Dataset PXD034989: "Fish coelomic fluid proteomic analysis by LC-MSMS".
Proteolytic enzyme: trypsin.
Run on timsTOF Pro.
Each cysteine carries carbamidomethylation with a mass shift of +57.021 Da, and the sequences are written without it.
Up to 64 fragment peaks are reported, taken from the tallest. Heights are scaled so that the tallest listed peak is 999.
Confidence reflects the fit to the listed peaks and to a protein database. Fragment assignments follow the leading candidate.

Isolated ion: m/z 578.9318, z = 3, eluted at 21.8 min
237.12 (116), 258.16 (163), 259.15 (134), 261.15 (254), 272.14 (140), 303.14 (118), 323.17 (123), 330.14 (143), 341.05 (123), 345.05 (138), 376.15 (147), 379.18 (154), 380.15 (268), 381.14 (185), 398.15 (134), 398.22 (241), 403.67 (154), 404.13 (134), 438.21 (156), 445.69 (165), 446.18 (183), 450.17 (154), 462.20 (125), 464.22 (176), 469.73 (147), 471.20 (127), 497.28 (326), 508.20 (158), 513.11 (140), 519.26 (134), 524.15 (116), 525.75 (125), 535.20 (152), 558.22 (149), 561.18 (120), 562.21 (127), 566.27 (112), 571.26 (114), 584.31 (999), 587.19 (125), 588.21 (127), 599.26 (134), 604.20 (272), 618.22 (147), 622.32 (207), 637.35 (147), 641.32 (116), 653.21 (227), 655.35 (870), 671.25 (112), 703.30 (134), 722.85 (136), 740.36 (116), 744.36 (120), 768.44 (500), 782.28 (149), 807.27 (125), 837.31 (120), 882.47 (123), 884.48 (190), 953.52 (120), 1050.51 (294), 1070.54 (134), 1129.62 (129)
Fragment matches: y2+ at 261.15 | int(TYD) at 380.15 | int(SVHN) at 438.21 | y4+ at 497.28 | int(QTYD) at 508.20 | y5+ at 584.31 | y6-H2O+ at 637.35 | y6+ at 655.35 | y7+ at 768.44 | b6+ at 782.28 | y8+ at 882.47 | y9+ at 953.52
Possible peptides:
- NCQTYDANLASVHNK: 0.99
Formula: C71H111N23O26S
Calculated monoisotopic mass: 1733.7791 Da
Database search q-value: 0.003
Observed mass: 1733.774 Da
Stretches of unproven order: N1-D6, V12-H13, N14-K15